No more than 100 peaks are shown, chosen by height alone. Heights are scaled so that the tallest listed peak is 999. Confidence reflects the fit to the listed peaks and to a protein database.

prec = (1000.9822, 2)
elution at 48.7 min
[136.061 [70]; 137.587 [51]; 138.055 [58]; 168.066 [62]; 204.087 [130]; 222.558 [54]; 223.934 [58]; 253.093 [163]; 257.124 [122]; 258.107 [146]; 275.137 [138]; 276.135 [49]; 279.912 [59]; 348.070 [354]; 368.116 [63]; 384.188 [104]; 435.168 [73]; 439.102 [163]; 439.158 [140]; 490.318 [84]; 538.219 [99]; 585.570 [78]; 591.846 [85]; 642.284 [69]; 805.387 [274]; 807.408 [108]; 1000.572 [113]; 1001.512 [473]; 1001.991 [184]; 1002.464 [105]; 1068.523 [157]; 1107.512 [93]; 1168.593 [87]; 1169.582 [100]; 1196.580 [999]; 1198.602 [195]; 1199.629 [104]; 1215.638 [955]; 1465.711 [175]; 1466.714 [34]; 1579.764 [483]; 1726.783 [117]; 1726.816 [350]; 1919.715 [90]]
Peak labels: y2 +QQ at 275.137; y7 at 805.387; b2 +DH at 253.093; b3 +D at 368.116; b4 +A at 439.158; b5 +V at 538.219; b7 +LR at 807.408; b9 +FN at 1068.523; b11 +GA at 1196.580; b14 +PTA at 1465.711; b15 +N at 1579.764; b16 +F at 1726.816; y2-18 at 257.124; y2-17 at 258.107; b10-18 at 1107.512; a11 at 1168.593; FQ internal at 276.135; PTAN internal at 384.188; b14 isotope at 1466.714
Sequence: DHDAVLRFNGAPTANFQQ
ID confidence: 99%
Alternative assignments: none
Molecular formula: C87H129N27O28 | Monoisotopic mass: 1999.9500 Da | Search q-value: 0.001 | Neutral mass: 1999.950 Da

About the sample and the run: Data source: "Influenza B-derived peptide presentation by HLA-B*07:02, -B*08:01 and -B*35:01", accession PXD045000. The sample was prepared from Homo sapiens. Sample conditions: strain: C1R.B*07:02; material: B-lymphoblastoid cells; genotype: transfected with HLA-B*07:02; treatment: uninfected; extract: HLA class I peptides immunopurified with W6/32 antibody; fraction: pool 7. Was there a digestion step? No, the peptides were measured without protease treatment. The experiment used Q Exactive as its mass spectrometer.